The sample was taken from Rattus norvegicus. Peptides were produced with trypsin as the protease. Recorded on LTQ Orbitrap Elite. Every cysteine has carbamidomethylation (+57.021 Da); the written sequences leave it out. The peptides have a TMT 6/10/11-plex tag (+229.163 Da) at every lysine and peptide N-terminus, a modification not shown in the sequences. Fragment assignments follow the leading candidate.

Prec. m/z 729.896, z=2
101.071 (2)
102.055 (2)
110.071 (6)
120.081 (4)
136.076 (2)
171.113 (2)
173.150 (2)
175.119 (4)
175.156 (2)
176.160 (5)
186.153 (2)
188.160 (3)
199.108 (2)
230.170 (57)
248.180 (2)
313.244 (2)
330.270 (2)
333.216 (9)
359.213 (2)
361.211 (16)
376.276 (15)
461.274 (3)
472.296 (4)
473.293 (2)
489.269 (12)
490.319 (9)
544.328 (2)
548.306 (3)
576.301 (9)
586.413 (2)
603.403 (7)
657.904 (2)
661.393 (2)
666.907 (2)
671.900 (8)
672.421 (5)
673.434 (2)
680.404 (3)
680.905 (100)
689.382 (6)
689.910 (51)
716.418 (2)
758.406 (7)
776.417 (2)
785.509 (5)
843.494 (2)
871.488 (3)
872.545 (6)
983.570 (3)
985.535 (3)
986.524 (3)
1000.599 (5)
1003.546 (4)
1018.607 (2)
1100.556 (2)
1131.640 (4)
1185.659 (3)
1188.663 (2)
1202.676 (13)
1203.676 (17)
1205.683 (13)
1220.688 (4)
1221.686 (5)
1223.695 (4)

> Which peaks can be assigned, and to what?
y1 376.276; y2 490.319; y3 603.403; b1 361.211; b2 489.269; b3 576.301; b4 689.382; y2-NH3 473.293; y4-H3PO4 672.421; y5-H3PO4 785.509; y6-H3PO4 872.545; y7-H3PO4 1000.599; b5-H3PO4 758.406; b6-H3PO4 871.488; b7-H3PO4 985.535; a1 333.216; a2 461.274; a3 548.306; a4 661.393; parent-H3PO4++ 680.905; imm(Q) 101.071; tag ion 230.170

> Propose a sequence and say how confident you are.
#1 MQSLS[Phospho]LNK | 99%

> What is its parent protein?
28 kDa heat- and acid-stable phosphoprotein (Pdap1, Q62785), residues 174 to 181.

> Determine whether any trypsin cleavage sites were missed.
Count: 0.

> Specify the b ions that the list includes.
b1, b2, b3 and b4.